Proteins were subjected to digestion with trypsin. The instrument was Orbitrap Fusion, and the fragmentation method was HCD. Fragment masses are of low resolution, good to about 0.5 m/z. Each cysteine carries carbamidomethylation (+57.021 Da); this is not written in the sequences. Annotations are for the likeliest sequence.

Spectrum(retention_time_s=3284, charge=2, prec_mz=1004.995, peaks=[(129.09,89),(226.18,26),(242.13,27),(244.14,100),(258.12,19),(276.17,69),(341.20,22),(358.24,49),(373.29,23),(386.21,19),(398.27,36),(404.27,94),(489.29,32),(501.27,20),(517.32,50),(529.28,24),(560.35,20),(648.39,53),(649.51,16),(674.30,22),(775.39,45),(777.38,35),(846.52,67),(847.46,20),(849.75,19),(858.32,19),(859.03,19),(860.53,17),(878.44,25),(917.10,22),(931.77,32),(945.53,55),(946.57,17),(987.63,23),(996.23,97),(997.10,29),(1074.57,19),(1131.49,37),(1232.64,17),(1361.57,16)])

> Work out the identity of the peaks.
244.14 → y2
358.24 → y3
489.29 → y4
560.35 → y5
674.30 → y6
775.39 → y7
846.52 → y8
945.53 → y9
1074.57 → y10
1131.49 → y11
1232.64 → y12
1361.57 → y13
931.77 → y17²⁺
276.17 → b2
404.27 → b3
517.32 → b4
648.39 → b5
777.38 → b6
878.44 → b7
129.09 → y1-H2O
226.18 → y2-H2O
341.20 → y3-NH3
258.12 → b2-H2O
386.21 → b3-H2O
860.53 → b7-H2O
996.23 → p-H2O²⁺
649.51 → b5 13C
847.46 → y8 13C
946.57 → y9 13C

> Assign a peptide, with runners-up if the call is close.
1. FKQLMETGEVATNAMNPK, confident